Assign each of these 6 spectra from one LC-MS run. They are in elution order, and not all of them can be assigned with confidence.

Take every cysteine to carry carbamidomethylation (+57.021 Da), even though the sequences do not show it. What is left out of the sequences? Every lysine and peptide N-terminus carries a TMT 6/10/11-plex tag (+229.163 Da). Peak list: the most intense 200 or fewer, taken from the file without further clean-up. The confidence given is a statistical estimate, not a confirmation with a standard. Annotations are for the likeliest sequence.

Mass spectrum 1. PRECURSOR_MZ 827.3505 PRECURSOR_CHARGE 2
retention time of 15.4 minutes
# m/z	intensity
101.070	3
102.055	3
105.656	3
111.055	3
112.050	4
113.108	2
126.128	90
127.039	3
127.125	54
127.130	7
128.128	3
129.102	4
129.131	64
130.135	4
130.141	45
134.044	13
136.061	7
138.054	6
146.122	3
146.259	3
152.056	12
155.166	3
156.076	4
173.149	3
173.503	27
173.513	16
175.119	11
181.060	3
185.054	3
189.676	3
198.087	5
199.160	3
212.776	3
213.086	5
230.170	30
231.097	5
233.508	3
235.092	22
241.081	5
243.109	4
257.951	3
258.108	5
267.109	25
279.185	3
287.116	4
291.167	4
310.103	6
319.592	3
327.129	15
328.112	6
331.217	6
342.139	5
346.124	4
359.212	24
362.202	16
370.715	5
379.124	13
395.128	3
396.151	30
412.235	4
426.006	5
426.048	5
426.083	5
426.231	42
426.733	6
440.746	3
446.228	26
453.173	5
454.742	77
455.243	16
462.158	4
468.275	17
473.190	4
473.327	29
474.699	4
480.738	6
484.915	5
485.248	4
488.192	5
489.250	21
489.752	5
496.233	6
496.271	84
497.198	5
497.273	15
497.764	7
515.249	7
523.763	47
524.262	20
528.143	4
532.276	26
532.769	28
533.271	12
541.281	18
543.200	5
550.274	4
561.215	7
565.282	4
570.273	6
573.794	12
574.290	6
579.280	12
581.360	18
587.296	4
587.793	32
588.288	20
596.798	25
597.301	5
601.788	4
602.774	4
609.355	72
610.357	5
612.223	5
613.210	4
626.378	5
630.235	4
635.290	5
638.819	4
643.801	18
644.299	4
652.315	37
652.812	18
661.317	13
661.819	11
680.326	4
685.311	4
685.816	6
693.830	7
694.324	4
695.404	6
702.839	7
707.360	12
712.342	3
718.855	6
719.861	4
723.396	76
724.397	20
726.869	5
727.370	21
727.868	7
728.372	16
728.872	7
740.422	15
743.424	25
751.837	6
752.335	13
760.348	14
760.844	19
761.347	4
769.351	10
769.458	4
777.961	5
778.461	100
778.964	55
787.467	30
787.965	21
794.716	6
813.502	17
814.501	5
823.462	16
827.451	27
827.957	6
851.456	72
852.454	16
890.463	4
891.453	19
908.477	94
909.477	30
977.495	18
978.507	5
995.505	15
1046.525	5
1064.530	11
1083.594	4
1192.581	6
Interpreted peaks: 134.044 [y(1)], 235.092 [y(2)], 359.212 [b(1)], 496.271 [b(2)], 609.355 [b(3)], 723.396 [b(4)], 851.456 [b(5)], 908.477 [b(6)], 454.742 [b(6)^2+], 995.505 [b(7)], 346.124 [y(3)-H2O], 561.215 [y(5)-H3PO4], 890.463 [b(6)-H2O], 891.453 [b(6)-NH3], 446.228 [b(6)-NH3^2+], 977.495 [b(7)-H2O], 489.250 [b(7)-H2O^2+], 1064.530 [b(8)-H3PO4], 532.769 [b(8)-H3PO4^2+], 1192.581 [b(9)-H3PO4], 596.798 [b(9)-H3PO4^2+], 661.317 [b(10)-H3PO4^2+], 331.217 [a(1)], 468.275 [a(2)], 581.360 [a(3)], 695.404 [a(4)], 823.462 [a(5)], 213.086 [internal ET-H2O], 231.097 [internal ET], 243.109 [internal NQ], 258.108 [internal QE], 101.070 [imm. Q], 102.055 [imm. E], 230.170 [intact tag], 126.128 [reporter], 127.125 [reporter], 127.130 [reporter], 128.128 [reporter], 129.131 [reporter], 130.135 [reporter], 130.141 [reporter], 455.243 [b(6)^2+ M+1], 489.752 [b(7)-H2O^2+ M+1], 497.273 [b(2) M+1], 533.271 [b(8)-H3PO4^2+ M+1], 597.301 [b(9)-H3PO4^2+ M+1], 610.357 [b(3) M+1], 661.819 [b(10)-H3PO4^2+ M+1], 724.397 [b(4) M+1], 852.454 [b(5) M+1], 909.477 [b(6) M+1]
Top candidate: EHLNQGSS[Phospho]QETD
Probability correct: 90%
Runners-up: EHLNQGS[Phospho]SQETD [5%]
Localization is not certain.

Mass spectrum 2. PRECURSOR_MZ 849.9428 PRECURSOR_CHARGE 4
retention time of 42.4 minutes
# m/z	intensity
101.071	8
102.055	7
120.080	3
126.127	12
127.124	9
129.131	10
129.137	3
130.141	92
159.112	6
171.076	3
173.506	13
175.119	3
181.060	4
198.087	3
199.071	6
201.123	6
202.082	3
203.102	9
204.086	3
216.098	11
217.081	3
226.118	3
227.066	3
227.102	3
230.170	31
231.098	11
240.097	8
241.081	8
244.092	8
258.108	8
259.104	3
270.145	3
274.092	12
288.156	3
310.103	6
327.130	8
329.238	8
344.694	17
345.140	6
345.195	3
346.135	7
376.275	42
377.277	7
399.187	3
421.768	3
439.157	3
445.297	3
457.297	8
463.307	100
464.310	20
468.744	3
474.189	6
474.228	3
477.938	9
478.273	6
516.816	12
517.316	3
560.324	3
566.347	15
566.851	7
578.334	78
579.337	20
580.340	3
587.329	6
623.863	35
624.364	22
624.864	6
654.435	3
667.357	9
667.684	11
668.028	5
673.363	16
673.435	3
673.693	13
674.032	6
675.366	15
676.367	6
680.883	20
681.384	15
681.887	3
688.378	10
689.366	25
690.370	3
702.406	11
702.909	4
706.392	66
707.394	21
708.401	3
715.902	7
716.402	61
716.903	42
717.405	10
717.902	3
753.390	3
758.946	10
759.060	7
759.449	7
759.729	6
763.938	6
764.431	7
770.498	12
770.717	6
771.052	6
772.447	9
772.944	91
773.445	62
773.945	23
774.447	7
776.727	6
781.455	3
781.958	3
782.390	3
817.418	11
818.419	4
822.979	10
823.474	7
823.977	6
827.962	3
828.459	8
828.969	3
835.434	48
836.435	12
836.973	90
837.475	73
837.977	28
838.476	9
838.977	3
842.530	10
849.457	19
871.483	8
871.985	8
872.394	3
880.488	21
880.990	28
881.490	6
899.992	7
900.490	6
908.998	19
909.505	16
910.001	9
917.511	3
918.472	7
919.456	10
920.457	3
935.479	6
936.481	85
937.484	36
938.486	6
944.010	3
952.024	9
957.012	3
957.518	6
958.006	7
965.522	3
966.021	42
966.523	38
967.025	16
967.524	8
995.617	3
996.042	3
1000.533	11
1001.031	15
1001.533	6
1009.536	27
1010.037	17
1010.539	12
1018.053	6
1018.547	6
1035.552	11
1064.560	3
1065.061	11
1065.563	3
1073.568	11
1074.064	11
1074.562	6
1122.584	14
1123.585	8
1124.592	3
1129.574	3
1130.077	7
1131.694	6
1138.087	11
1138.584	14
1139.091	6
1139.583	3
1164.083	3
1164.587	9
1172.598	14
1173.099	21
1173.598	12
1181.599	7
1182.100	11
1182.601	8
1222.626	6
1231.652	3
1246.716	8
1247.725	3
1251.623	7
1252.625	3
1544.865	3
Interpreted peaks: 376.275 [y(1)], 463.307 [y(2)], 578.334 [y(3)], 706.392 [y(4)], 835.434 [y(5)], 936.481 [y(6)], 468.744 [y(6)^2+], 1035.552 [y(7)], 1122.584 [y(8)], 1251.623 [y(9)], 329.238 [b(1)], 457.297 [b(2)], 675.366 [b(3)], 516.816 [b(4)^2+], 1131.694 [b(5)], 566.347 [b(5)^2+], 1246.716 [b(6)], 623.863 [b(6)^2+], 680.883 [b(7)^2+], 716.402 [b(8)^2+], 772.944 [b(9)^2+], 836.973 [b(10)^2+], 880.488 [b(11)^2+], 908.998 [b(12)^2+], 966.021 [b(13)^2+], 1009.536 [b(14)^2+], 1073.568 [b(15)^2+], 1138.087 [b(16)^2+], 1181.599 [b(17)^2+], 445.297 [y(2)-H2O], 560.324 [y(3)-H2O], 688.378 [y(4)-H2O], 689.366 [y(4)-NH3], 344.694 [y(4)-H2O^2+], 817.418 [y(5)-H2O], 918.472 [y(6)-H2O], 919.456 [y(6)-NH3], 763.938 [b(9)-H2O^2+], 764.431 [b(9)-NH3^2+], 827.962 [b(10)-H2O^2+], 828.459 [b(10)-NH3^2+], 871.483 [b(11)-H2O^2+], 899.992 [b(12)-H2O^2+], 957.012 [b(13)-H2O^2+], 1000.533 [b(14)-H2O^2+], 1064.560 [b(15)-H2O^2+], 1065.061 [b(15)-NH3^2+], 1129.574 [b(16)-NH3^2+], 1172.598 [b(17)-H2O^2+], 1222.626 [b(18)-NH3^2+], 198.087 [internal QS-H2O], 199.071 [internal ES-H2O], 201.123 [internal VT], 202.082 [internal NS], 203.102 [internal TE-CO], 216.098 [internal QS], 217.081 [internal ES], 231.098 [internal TE], 240.097 [internal QE-H2O], 244.092 [internal QD], 258.108 [internal QE], 259.104 [internal SGN], 270.145 [internal SVT-H2O], 288.156 [internal SVT], 327.130 [internal SQE-H2O], 345.140 [internal SQE], 346.135 [internal SGNS], 101.071 [imm. Q], 102.055 [imm. E], 230.170 [intact tag], 126.127 [reporter], 127.124 [reporter], 129.131 [reporter], 129.137 [reporter], 130.141 [reporter], 345.195 [y(4)-H2O^2+ M+1], 377.277 [y(1) M+1], 464.310 [y(2) M+1], 517.316 [b(4)^2+ M+1], 566.851 [b(5)^2+ M+1], 579.337 [y(3) M+1], 580.340 [y(3) M+2], 624.364 [b(6)^2+ M+1], 624.864 [b(6)^2+ M+2], 676.367 [b(3) M+1], 681.384 [b(7)^2+ M+1], 681.887 [b(7)^2+ M+2], 690.370 [y(4)-NH3 M+1], 707.394 [y(4) M+1], 708.401 [y(4) M+2], 716.903 [b(8)^2+ M+1], 717.405 [b(8)^2+ M+2], 717.902 [b(8)^2+ M+3], 773.445 [b(9)^2+ M+1], 773.945 [b(9)^2+ M+2], 774.447 [b(9)^2+ M+3], 818.419 [y(5)-H2O M+1], 836.435 [y(5) M+1], 837.475 [b(10)^2+ M+1], 837.977 [b(10)^2+ M+2], 838.476 [b(10)^2+ M+3], 871.985 [b(11)-H2O^2+ M+1], 880.990 [b(11)^2+ M+1], 881.490 [b(11)^2+ M+2], 900.490 [b(12)-H2O^2+ M+1], 909.505 [b(12)^2+ M+1], 910.001 [b(12)^2+ M+2], 920.457 [y(6)-NH3 M+1], 937.484 [y(6) M+1], 938.486 [y(6) M+2], 957.518 [b(13)-H2O^2+ M+1], 966.523 [b(13)^2+ M+1], 967.025 [b(13)^2+ M+2], 967.524 [b(13)^2+ M+3], 1001.031 [b(14)-H2O^2+ M+1], 1001.533 [b(14)-H2O^2+ M+2], 1010.037 [b(14)^2+ M+1], 1010.539 [b(14)^2+ M+2], 1065.563 [b(15)-NH3^2+ M+1], 1074.064 [b(15)^2+ M+1], 1074.562 [b(15)^2+ M+2], 1123.585 [y(8) M+1], 1124.592 [y(8) M+2], 1130.077 [b(16)-NH3^2+ M+1], 1138.584 [b(16)^2+ M+1], 1139.091 [b(16)^2+ M+2], 1139.583 [b(16)^2+ M+3], 1173.099 [b(17)-H2O^2+ M+1], 1173.598 [b(17)-H2O^2+ M+2], 1182.100 [b(17)^2+ M+1], 1182.601 [b(17)^2+ M+2], 1247.725 [b(6) M+1], 1252.625 [y(9) M+1]
Top candidate: VQW[Dioxidation]KVDNALQSGNSQESVTEQDSK
Probability correct: 90%
Runners-up: none in contention

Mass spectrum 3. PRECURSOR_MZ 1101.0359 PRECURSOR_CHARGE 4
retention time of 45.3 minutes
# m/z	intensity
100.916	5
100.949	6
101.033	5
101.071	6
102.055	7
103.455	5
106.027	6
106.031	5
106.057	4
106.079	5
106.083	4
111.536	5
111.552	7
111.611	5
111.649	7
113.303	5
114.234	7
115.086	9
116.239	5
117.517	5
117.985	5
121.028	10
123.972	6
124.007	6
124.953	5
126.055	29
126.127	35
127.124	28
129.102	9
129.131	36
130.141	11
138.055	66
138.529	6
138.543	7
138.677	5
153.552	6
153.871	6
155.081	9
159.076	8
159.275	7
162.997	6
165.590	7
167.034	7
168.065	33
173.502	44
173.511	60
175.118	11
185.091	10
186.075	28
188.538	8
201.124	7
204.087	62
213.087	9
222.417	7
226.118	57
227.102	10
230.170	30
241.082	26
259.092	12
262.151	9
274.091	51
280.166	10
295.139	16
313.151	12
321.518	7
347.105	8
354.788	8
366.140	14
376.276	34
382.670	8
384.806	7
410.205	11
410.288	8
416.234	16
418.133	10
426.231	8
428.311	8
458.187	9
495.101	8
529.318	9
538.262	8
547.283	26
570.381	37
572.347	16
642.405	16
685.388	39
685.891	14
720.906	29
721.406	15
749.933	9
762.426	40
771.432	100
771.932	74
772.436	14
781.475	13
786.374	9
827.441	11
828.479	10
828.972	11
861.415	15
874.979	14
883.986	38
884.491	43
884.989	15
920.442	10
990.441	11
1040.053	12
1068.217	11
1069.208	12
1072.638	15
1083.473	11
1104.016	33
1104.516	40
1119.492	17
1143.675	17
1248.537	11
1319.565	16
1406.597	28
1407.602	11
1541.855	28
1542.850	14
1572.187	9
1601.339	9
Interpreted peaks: 175.118 [y(1)], 262.151 [y(2)], 547.283 [y(5)], 861.415 [y(8)], 990.441 [y(9)], 1119.492 [y(10)], 1248.537 [y(11)], 1319.565 [y(12)], 1406.597 [y(13)], 1072.638 [b(5)], 1143.675 [b(6)], 572.347 [b(6)^2+], 685.388 [b(8)^2+], 720.906 [b(9)^2+], 1541.855 [b(10)], 771.432 [b(10)^2+], 883.986 [b(12)^2+], 1040.053 [b(15)^2+], 1572.187 [y(30)-NH3^2+], 762.426 [b(10)-H2O^2+], 874.979 [b(12)-H2O^2+], 295.139 [internal QPS-H2O], 313.151 [internal QPS], 410.205 [internal PQPS], 538.262 [internal PQPSQ], 101.071 [imm. Q], 102.055 [imm. E], 230.170 [intact tag], 126.127 [reporter], 127.124 [reporter], 129.131 [reporter], 130.141 [reporter], 685.891 [b(8)^2+ M+1], 721.406 [b(9)^2+ M+1], 771.932 [b(10)^2+ M+1], 772.436 [b(10)^2+ M+2], 884.491 [b(12)^2+ M+1], 884.989 [b(12)^2+ M+2], 1407.602 [y(13) M+1], 1542.850 [b(10) M+1]
Top candidate: NKIEEAPEATPQPSQPGPSS[Phospho]PISLSAEEENAEGEVSR isolated at M+1
Probability correct: 50%
Runners-up: NKIEEAPEATPQPSQPGPSSPIS[Phospho]LSAEEENAEGEVSR isolated at M+1 [20%]; NKIEEAPEATPQPSQPGPS[Phospho]SPISLSAEEENAEGEVSR isolated at M+1 [15%]
Localization is not certain.

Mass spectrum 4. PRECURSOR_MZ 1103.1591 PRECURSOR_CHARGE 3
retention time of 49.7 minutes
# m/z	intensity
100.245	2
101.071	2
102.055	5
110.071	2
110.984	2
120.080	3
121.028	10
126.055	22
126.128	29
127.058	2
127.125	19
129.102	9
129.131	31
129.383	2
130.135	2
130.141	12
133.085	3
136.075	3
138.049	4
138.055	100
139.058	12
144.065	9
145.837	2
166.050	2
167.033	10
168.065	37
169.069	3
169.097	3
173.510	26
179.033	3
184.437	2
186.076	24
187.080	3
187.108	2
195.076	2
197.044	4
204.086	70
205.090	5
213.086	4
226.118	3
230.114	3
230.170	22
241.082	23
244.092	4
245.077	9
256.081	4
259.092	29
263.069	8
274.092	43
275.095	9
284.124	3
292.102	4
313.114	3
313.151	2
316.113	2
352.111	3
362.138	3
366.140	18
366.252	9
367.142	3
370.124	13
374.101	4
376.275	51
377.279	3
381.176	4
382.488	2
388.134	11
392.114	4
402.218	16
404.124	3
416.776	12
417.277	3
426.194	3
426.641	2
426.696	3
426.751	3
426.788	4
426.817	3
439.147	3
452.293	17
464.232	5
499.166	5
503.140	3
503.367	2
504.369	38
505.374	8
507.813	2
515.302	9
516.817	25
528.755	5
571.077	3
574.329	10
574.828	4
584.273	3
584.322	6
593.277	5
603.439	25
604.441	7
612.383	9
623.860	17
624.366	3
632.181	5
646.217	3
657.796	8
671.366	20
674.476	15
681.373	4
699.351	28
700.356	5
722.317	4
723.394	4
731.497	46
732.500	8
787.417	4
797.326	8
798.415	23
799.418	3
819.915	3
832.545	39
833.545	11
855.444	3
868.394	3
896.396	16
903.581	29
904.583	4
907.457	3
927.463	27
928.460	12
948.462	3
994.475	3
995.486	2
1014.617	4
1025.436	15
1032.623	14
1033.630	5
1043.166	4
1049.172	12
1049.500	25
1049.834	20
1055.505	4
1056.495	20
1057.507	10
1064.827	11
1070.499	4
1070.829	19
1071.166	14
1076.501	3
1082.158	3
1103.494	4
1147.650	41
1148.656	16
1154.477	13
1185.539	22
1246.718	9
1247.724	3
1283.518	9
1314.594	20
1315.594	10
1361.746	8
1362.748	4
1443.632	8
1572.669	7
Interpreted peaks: 1025.436 [y(19)^2+], 798.415 [b(6)], 927.463 [b(7)], 1056.495 [b(8)], 723.394 [b(5)-H2O], 102.055 [imm. E], 120.080 [imm. F], 136.075 [imm. Y], 230.170 [intact tag], 126.128 [reporter], 127.125 [reporter], 129.131 [reporter], 130.135 [reporter], 130.141 [reporter], 799.418 [b(6) M+1], 928.460 [b(7) M+1], 1057.507 [b(8) M+1]
Top candidate: ELGPDGEEAEGPGAGDGPPRSFDWGYEER isolated at M+2
Probability correct: 30%
Runners-up: CSCNAGYEERGFMCQACRPGFYK isolated at M+1 [15%]
The evidence is split between these peptides.

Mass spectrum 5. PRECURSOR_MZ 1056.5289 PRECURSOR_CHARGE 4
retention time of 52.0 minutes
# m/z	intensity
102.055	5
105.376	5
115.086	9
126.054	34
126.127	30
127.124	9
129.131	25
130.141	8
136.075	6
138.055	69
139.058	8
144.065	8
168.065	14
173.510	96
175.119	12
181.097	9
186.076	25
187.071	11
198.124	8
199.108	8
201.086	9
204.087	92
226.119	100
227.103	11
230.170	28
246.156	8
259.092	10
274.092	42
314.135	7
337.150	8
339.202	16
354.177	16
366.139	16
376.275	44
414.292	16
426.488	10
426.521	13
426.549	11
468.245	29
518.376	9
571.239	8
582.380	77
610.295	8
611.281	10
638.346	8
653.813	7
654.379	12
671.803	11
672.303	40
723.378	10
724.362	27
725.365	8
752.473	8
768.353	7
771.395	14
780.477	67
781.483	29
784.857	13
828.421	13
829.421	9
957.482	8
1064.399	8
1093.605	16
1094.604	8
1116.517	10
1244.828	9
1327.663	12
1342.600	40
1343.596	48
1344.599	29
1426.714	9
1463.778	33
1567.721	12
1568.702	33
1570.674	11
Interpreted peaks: 175.119 [y(1)], 246.156 [y(2)], 771.395 [y(7)], 828.421 [y(8)], 1116.517 [y(10)], 1342.600 [y(12)], 671.803 [y(12)^2+], 1568.702 [y(14)], 784.857 [y(14)^2+], 414.292 [b(2)], 582.380 [b(4)], 780.477 [b(6)], 1093.605 [b(9)], 1463.778 [b(13)], 314.135 [internal PTD], 339.202 [internal LPQ], 354.177 [internal PQQ], 468.245 [internal PQLE], 571.239 [internal PTDAEG], 610.295 [internal PQQQQ], 723.378 [internal PQQQQL], 102.055 [imm. E], 230.170 [intact tag], 126.127 [reporter], 127.124 [reporter], 129.131 [reporter], 130.141 [reporter], 672.303 [y(12)^2+ M+1], 781.483 [b(6) M+1], 829.421 [y(8) M+1], 1094.604 [b(9) M+1], 1343.596 [y(12) M+1], 1344.599 [y(12) M+2]
Top candidate: IAPAPTPTDAEGLPQQQQLPQLEPQ[Deamidated]PECQGPVEAEAR isolated at M+2
Probability correct: 70%
Runners-up: IAPAPTPTDAEGLPQQQQLPQLEPQPECQ[Deamidated]GPVEAEAR isolated at M+2 [10%]

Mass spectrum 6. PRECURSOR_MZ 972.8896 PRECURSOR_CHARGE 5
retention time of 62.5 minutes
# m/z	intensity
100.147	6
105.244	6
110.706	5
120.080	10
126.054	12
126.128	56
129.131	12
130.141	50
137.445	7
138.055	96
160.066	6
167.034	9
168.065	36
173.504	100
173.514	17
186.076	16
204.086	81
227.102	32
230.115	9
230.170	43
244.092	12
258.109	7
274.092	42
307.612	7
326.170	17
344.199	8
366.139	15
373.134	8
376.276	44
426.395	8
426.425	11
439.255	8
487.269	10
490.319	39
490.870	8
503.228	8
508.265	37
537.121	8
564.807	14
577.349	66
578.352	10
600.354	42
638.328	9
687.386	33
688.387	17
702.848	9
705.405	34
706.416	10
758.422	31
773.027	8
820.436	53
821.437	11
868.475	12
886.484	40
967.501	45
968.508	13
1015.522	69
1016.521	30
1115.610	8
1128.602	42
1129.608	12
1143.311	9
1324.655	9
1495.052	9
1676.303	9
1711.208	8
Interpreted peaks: 376.276 [y(1)], 490.319 [y(2)], 577.349 [y(3)], 705.405 [y(4)], 820.436 [y(5)], 967.501 [y(6)], 1324.655 [y(9)], 487.269 [b(2)], 600.354 [b(3)], 687.386 [b(4)], 758.422 [b(5)], 886.484 [b(6)], 1015.522 [b(7)], 1128.602 [b(8)], 344.199 [y(4)-H2O^2+], 868.475 [b(6)-H2O], 227.102 [internal PE], 230.115 [internal TQ], 244.092 [internal DQ], 258.109 [internal QE], 326.170 [internal PEV], 373.134 [internal QED], 439.255 [internal PEVL], 120.080 [imm. F], 230.170 [intact tag], 126.128 [reporter], 129.131 [reporter], 130.141 [reporter], 578.352 [y(3) M+1], 688.387 [b(4) M+1], 821.437 [y(5) M+1], 968.508 [y(6) M+1], 1016.521 [b(7) M+1], 1129.608 [b(8) M+1]
Top candidate: EQLSAQELM[Oxidation]ESGLQIQKS[Phospho]PEPEVLSTQEDLFDQSNK isolated at M+1
Probability correct: 50%
Runners-up: EQLSAQELM[Oxidation]ES[Phospho]GLQIQKSPEPEVLSTQEDLFDQSNK isolated at M+1 [15%]; EQLSAQELM[Oxidation]ESGLQIQKSPEPEVLS[Phospho]TQEDLFDQSNK isolated at M+1 [10%]; EQLSAQELM[Oxidation]ESGLQIQKSPEPEVLST[Phospho]QEDLFDQSNK isolated at M+1 [5%]
Localization is not certain.

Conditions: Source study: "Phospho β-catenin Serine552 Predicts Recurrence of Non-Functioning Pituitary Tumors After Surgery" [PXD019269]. Sample origin: Homo sapiens. Phosphoproteomic comparison of non-functioning pituitary neuroendocrine tumours grouped as non-invasive/non-recurrent, invasive and recurrent, aiming to find phosphorylation markers of recurrence after surgery. Tumour lysates were pooled per subgroup, TMT 4-plex labelled, combined, fractionated into 12 fractions and each fraction run in duplicate. Recorded for this sample: material: pituitary tumour tissue; clinical group: non-functioning pituitary tumour; extract: TiO2 phosphopeptide enrichment; tmt channels: non-invasive/non-recurrent (126), invasive (127, 129), recurrent (130); fraction: bRPLC fraction 11. Proteolysis: trypsin. Setup: LTQ Orbitrap, HCD.